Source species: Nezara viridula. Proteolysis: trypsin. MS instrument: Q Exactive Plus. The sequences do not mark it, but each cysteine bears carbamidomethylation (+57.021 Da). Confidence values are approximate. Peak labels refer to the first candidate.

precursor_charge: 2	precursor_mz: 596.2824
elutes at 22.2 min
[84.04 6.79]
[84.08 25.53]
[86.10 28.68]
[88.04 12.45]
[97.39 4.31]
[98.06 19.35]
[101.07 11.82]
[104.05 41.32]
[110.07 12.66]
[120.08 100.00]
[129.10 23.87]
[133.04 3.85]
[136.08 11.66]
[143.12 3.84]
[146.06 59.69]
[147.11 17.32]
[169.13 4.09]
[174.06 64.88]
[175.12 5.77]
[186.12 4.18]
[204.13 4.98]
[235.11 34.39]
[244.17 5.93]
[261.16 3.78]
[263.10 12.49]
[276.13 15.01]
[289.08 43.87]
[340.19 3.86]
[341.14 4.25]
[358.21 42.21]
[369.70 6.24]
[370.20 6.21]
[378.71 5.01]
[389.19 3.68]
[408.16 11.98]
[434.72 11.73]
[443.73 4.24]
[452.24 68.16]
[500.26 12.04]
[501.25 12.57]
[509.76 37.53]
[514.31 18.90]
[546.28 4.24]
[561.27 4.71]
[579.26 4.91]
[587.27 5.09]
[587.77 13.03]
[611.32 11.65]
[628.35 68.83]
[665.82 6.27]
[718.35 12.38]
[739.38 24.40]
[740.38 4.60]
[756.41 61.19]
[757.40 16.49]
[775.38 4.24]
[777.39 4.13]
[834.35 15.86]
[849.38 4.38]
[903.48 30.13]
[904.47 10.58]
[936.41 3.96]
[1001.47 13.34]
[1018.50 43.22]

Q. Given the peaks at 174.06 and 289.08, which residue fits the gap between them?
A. The interval measures 115.02 and matches aspartate (D), residue mass 115.03.

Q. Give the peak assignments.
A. y1+ +K (147.11), y2+ +G (204.13), y3+ +G (261.16), y4+ +P (358.21), y5+ +R (514.31), y6+ +N (628.35), y7+ +Q (756.41), y7++ (378.71), y8+ +F (903.48), y8++ (452.24), y9+ +D (1018.50), y9++ (509.76), b1+ +[Acetyl]-M (174.06), b2+ +D (289.08), b6+ (834.35), y1-H2O+ (129.10), y2-H2O+ (186.12), y4-H2O+ (340.19), y6-NH3+ (611.32), y7-NH3+ (739.38), y7-NH3++ (370.20), y8-NH3++ (443.73), y9-NH3+ (1001.47), y9-NH3++ (501.25), a1+ (146.06), a3+ (408.16), precursor-H2O++ (587.27), precursor-NH3++ (587.77), internal DF-CO (235.11), internal DF (263.10), internal FQ (276.13), internal FQNR (546.28), immonium Q-NH3 (84.04), immonium K-NH3 (84.08), immonium D (88.04), immonium Q (101.07), immonium M (104.05), immonium F (120.08)

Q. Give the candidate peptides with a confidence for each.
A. [Acetyl]-MDFQNRPGGK (prob. 99%)

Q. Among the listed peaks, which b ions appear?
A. b1, b2 and b6.

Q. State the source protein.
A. Splicing factor 3A subunit 2 (NEZAVI_LOCUS5526, A0A9P0E754), residues 1 to 10.